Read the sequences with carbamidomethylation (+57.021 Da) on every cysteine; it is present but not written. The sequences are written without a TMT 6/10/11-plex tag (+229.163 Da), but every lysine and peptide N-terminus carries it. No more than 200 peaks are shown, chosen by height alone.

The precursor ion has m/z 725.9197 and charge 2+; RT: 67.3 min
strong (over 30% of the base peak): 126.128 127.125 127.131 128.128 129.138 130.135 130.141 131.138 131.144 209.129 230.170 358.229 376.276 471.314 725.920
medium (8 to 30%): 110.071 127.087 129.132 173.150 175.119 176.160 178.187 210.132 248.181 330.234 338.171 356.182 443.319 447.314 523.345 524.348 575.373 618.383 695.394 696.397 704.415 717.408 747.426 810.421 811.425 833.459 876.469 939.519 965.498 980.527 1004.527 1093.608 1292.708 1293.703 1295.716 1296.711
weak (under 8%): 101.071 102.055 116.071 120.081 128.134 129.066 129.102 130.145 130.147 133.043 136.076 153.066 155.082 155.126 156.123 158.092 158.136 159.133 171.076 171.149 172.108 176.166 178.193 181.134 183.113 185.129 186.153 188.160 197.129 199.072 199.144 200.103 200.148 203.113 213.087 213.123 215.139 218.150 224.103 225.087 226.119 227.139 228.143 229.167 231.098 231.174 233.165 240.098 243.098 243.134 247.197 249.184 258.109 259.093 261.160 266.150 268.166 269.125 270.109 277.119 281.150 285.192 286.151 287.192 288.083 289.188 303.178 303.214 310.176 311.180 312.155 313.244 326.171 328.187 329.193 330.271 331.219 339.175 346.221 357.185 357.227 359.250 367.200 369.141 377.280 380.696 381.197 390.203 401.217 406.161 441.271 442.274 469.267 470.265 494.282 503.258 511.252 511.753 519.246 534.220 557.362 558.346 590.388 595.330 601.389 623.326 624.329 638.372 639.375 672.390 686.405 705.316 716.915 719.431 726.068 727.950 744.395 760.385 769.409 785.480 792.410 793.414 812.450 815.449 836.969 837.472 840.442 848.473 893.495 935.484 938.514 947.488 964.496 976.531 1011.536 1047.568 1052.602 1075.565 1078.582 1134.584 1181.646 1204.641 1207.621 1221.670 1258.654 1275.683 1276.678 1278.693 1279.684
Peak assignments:
* 101.071 = imm(Q)
* 102.055 = imm(E)
* 120.081 = imm(F)
* 126.128 = reporter ion
* 127.125 = reporter ion
* 127.131 = reporter ion
* 128.128 = reporter ion
* 128.134 = reporter ion
* 129.132 = reporter ion
* 129.138 = reporter ion
* 130.135 = reporter ion
* 130.141 = reporter ion
* 130.145 = reporter ion
* 130.147 = reporter ion
* 131.138 = reporter ion
* 131.144 = reporter ion
* 172.108 = QA-CO internal
* 200.103 = QA internal
* 230.170 = whole tag
* 231.098 = EE-CO internal
* 231.174 = whole tag M+1
* 233.165 = LF-CO internal
* 240.098 = EQ-H2O internal
* 258.109 = EQ internal
* 259.093 = EE internal
* 261.160 = LF internal
* 277.119 = FE internal
* 330.234 = a1
* 358.229 = b1
* 359.250 = y1-NH3
* 376.276 = y1
* 377.280 = y1 M+1
* 390.203 = LFE internal
* 406.161 = FEE internal
* 443.319 = a2
* 447.314 = y2
* 471.314 = b2
* 519.246 = LFEE internal
* 534.220 = FEEQ internal
* 557.362 = y3-H2O
* 558.346 = y3-NH3
* 575.373 = y3
* 590.388 = a3
* 618.383 = b3
* 686.405 = y4-H2O
* 704.415 = y4
* 716.915 = precursor-H2O++
* 717.408 = precursor-NH3++
* 719.431 = a4
* 725.920 = precursor++
* 747.426 = b4
* 815.449 = y5-H2O
* 833.459 = y5
* 848.473 = a5
* 876.469 = b5
* 976.531 = a6
* 980.527 = y6
* 1004.527 = b6
* 1047.568 = a7
* 1075.565 = b7
* 1093.608 = y7
Possible sequences:
1. QLFEEQAK (0.99)
Molecular formula: C60[13C]8H109N13[15N]2O19 | Calculated monoisotopic mass: 1449.8233 Da | Share of listed intensity explained: 65% | Taxon: Homo sapiens | Order not fixed by the main ion series: none

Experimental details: Organism(s): Homo sapiens. Proteins were cut into peptides with trypsin. The instrument was Q Exactive, and the fragmentation method was HCD.